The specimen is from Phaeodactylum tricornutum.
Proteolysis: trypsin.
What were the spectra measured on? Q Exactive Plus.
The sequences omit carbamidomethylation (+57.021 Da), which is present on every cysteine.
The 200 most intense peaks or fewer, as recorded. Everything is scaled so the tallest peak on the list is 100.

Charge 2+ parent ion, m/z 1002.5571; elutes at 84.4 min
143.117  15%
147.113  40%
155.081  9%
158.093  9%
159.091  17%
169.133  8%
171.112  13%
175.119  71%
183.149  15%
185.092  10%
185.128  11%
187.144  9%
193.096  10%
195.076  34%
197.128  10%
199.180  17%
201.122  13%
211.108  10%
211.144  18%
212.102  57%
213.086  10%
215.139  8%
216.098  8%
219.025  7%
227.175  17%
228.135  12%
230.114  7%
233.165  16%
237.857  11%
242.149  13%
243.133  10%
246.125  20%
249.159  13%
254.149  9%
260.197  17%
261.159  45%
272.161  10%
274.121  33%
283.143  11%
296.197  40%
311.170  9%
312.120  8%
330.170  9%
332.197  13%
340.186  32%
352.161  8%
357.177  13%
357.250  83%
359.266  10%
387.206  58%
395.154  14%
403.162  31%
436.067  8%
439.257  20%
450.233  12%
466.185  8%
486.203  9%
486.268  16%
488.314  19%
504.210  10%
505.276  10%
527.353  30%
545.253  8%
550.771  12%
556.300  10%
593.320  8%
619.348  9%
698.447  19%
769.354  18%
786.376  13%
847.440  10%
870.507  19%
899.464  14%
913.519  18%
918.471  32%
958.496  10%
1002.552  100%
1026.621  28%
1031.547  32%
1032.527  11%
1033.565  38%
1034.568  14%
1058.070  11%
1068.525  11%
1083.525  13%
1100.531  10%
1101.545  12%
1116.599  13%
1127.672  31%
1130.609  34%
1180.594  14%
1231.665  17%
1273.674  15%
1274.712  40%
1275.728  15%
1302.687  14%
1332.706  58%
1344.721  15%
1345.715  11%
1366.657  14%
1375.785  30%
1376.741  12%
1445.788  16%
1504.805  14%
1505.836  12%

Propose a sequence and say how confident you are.
ILCLETFTGSELLGLPLK
Estimated confidence: 0.99

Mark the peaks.
147.113: y1
260.197: y2
357.250: y3
527.353: y5
1026.621: y10
1127.672: y11
1375.785: y13
227.175: b2
387.206: b3
199.180: a2
1002.552: precursor^2
403.162: int. CLE
504.210: int. CLET

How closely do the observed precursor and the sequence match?
Since the calculated m/z is 1002.5579, the error works out to -0.8 ppm.

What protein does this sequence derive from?
leucine--tRNA ligase (PTTT1_LOCUS47273, A0A8J9XBW5), residues 269 to 286.

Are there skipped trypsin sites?
No missed sites.